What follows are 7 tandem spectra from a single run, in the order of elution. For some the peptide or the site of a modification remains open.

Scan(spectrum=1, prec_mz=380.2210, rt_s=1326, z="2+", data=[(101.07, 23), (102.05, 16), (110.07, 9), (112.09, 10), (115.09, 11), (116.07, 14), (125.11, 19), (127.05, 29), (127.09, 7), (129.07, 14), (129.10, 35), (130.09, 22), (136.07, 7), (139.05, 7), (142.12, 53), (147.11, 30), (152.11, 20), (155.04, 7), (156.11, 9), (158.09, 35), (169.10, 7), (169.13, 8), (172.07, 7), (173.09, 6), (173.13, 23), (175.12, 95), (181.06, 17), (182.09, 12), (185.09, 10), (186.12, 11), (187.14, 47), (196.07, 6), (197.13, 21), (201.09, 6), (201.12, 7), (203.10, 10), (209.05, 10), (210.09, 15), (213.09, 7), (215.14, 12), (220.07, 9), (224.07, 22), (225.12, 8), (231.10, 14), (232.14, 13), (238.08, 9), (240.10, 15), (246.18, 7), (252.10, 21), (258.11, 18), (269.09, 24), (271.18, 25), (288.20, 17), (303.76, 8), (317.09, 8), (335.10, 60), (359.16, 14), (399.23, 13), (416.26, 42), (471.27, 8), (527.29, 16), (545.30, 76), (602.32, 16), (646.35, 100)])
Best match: ITEAGLR
Certainty: high, 85%
Peak labels: y1 = 175.12, y2 = 288.20, y4 = 416.26, y5 = 545.30, y6 = 646.35, b2 = 215.14, y1-17 = 158.09, y2-17 = 271.18, y4-17 = 399.23, y5-18 = 527.29, b2-18 = 197.13, a2 = 187.14, internal EAG-18 = 240.10, internal EAG = 258.11, internal TEAG = 359.16, imm E = 102.05, imm R-17 = 112.09

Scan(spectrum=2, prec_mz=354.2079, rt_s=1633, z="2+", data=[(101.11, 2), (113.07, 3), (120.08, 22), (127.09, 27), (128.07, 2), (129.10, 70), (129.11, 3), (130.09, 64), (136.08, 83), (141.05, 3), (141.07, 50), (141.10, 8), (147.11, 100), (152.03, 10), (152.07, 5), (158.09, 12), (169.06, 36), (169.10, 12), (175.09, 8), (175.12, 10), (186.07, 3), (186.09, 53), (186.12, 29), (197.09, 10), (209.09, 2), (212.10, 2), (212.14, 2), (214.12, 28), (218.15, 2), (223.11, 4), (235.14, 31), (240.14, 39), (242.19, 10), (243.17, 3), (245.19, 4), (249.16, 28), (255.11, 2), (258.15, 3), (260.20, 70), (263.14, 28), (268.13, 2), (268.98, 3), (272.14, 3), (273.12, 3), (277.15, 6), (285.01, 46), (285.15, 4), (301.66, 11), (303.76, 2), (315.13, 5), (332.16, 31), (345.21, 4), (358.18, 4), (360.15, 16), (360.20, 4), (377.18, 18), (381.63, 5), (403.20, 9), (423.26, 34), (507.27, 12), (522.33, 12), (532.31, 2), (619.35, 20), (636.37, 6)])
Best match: unidentified

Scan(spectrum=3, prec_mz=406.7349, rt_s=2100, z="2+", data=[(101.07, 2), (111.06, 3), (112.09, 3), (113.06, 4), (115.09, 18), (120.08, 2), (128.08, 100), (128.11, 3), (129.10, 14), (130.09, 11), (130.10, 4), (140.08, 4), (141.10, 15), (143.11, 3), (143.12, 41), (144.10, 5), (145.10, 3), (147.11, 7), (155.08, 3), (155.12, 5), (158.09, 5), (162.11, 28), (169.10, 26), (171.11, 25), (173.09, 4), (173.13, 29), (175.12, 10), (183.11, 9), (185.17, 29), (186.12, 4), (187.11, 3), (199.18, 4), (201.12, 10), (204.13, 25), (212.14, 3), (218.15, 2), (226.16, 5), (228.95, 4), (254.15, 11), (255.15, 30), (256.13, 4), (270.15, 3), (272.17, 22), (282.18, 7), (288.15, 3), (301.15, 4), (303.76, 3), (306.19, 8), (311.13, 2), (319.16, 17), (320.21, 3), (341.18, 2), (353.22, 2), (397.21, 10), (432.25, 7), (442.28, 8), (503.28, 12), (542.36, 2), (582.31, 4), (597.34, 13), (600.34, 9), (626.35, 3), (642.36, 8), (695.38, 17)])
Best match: no peptide assigned

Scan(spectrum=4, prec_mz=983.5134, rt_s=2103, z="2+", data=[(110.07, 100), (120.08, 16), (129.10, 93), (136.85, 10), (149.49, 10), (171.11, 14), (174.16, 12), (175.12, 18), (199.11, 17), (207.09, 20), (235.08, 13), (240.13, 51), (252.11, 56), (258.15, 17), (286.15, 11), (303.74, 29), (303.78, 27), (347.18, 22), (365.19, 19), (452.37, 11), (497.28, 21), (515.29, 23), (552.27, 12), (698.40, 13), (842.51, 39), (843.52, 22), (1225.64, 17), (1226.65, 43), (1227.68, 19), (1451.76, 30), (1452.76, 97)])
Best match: EKKEPEPTSEILQNPAR
Certainty: high, 85%
Peak labels: y1 = 175.12, y6 = 698.40, y11 = 1225.64, y13 = 1451.76, b2 = 258.15, b4 = 515.29, b2-18 = 240.13, b4-18 = 497.28

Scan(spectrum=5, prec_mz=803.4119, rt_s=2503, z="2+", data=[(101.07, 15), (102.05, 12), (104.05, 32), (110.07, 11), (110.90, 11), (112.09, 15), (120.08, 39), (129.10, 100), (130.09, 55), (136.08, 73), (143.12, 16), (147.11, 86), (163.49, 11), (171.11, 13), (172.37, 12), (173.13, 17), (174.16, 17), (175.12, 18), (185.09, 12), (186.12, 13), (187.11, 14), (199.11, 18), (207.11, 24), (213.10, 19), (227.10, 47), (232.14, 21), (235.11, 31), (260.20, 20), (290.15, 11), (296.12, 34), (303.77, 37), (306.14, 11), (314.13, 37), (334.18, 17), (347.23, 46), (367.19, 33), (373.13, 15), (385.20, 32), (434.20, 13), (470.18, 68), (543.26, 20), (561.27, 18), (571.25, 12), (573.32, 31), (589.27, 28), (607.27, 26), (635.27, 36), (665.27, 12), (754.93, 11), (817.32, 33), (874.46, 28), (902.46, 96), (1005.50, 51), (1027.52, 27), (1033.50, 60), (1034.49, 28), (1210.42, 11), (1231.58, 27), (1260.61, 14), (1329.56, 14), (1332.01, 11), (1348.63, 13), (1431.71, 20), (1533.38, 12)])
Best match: MPRPPPPEMPESLK
Certainty: very high, 99%
Peak labels: y1 = 147.11, y2 = 260.20, y3 = 347.23, y5 = 573.32, y9 = 1027.52, b3 = 385.20, b8 = 902.46, b9 = 1033.50, y1-18 = 129.10, y1-17 = 130.09, b3-18 = 367.19, a8 = 874.46, a9 = 1005.50, internal PES-18 = 296.12, internal PES = 314.13, imm E = 102.05, imm M = 104.05, imm R-17 = 112.09

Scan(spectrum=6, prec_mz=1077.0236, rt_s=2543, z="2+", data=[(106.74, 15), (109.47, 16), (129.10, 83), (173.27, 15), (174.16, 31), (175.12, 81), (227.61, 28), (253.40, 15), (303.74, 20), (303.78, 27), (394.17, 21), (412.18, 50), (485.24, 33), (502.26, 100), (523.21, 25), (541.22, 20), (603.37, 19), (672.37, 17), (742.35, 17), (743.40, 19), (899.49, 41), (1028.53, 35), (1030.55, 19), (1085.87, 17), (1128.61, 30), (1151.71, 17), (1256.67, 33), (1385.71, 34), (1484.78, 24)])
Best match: (-17.03)-QGKDEEVEQVEGVAAVPTER
Certainty: high, 90%
Peak labels: y1 = 175.12, y4 = 502.26, y6 = 672.37, y7 = 743.40, y9 = 899.49, y10 = 1028.53, b4 = 412.18, b5 = 541.22, y4-17 = 485.24, b4-18 = 394.17, b5-18 = 523.21

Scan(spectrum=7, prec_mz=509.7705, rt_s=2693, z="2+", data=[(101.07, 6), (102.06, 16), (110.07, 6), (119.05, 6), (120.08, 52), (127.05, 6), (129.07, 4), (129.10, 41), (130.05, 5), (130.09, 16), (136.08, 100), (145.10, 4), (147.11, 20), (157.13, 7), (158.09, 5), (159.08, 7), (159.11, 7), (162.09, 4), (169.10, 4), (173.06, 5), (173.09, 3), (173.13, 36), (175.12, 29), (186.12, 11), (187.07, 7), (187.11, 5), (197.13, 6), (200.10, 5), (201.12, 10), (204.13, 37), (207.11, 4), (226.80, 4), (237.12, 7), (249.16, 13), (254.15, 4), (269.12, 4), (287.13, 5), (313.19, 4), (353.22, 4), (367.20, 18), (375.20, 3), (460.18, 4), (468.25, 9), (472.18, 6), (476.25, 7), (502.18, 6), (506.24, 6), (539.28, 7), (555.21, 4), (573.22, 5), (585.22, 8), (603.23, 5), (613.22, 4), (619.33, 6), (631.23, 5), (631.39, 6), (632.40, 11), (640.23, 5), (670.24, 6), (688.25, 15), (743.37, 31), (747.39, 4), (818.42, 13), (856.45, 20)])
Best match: SIAQLAMER
Certainty: moderate, 80%
Peak labels: y1 = 175.12, y4 = 506.24, y5 = 619.33, y6 = 747.39, y7 = 818.42, b2 = 201.12, y1-17 = 158.09, y2-17 = 287.13, b3-18 = 254.15, a2 = 173.13, imm Q = 101.07, imm E = 102.06

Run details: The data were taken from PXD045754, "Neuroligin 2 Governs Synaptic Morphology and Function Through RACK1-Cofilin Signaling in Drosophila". The sample originates from Drosophila melanogaster. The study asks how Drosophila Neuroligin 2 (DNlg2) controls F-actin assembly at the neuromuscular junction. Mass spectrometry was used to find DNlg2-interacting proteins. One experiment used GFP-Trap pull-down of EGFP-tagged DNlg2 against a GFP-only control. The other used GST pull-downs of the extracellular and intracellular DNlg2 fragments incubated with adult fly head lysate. Pull-down of protein complexes from Drosophila adult head lysates with GFP-Trap agarose or GST antibody plus Protein A/G agarose; trypsin digestion; LC-MS/MS on Q Exactive; searched against UniProt Drosophila proteins. Recorded for this sample: extract: affinity pull-down. Cleaved with trypsin. How were the spectra acquired? On Q Exactive, using HCD.